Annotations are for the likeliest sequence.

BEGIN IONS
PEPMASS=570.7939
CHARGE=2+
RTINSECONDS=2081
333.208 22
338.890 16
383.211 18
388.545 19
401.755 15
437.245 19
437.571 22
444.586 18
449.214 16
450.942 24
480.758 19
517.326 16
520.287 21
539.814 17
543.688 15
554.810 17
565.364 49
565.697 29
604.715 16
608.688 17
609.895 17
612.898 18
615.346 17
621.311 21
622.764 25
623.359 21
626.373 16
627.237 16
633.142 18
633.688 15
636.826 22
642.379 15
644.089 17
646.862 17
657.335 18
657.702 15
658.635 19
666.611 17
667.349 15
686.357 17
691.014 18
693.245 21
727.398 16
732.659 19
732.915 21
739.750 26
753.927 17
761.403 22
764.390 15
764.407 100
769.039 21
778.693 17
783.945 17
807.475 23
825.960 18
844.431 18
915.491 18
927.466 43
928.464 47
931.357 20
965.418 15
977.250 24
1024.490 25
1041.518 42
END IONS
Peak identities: 520.287 (y4), 667.349 (y5), 764.407 (y6), 927.466 (y7), 1041.518 (y8), 621.311 (b5), 1024.490 (y8-NH3), 928.464 (y7 isotope)
Best candidate: VNYPFLEKM
Est. probability: 0.99
Chemical formula: C54H81N11O14S; Theoretical neutral mass: 1139.5685 Da; Precursor error: +4.1 ppm; Explained intensity: 23%; Neutral mass: 1139.573 Da; Residues the ladder does not order: L6-M9

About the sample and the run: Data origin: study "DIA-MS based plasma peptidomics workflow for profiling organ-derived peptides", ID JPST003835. Sampled organism(s): Mus musculus. Sample details: material: liver; extract: endogenous peptide extract. The peptides went into the measurement without being digested by a protease. Which instrument? timsTOF HT.